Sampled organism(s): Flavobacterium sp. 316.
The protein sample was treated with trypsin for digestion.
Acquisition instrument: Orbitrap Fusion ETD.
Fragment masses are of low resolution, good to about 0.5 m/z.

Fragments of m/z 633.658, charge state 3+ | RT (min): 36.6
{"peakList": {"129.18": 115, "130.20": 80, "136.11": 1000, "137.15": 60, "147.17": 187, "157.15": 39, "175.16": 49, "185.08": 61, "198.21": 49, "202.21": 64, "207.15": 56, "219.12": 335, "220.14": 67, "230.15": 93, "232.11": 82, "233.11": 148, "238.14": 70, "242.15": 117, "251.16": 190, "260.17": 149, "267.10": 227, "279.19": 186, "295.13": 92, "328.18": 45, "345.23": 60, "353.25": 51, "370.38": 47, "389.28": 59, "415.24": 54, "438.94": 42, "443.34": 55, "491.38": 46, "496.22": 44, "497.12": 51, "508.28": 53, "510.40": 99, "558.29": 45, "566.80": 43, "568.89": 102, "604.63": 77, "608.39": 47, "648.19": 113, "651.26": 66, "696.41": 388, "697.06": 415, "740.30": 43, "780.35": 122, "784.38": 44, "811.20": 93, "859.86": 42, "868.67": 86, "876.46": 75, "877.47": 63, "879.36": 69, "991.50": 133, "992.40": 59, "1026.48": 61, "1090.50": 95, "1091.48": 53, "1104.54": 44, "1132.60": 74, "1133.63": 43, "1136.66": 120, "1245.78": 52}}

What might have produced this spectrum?
* YDNDPSAPVRPEQGLLK | confident, 99%

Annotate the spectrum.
{"147.17": "y1", "260.17": "y2", "784.38": "y7", "1136.66": "y10", "568.89": "y10++", "604.63": "y11++", "648.19": "y12++", "696.41": "y13++", "811.20": "y15++", "868.67": "y16++", "279.19": "b2", "508.28": "b4", "129.18": "y1-H2O", "242.15": "y2-H2O", "251.16": "a2", "136.11": "imm(Y)"}

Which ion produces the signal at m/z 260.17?
The annotation at m/z 260.17 is y2, which stands for the last 2 residues (LK), charge 1+.

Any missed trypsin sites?
Zero.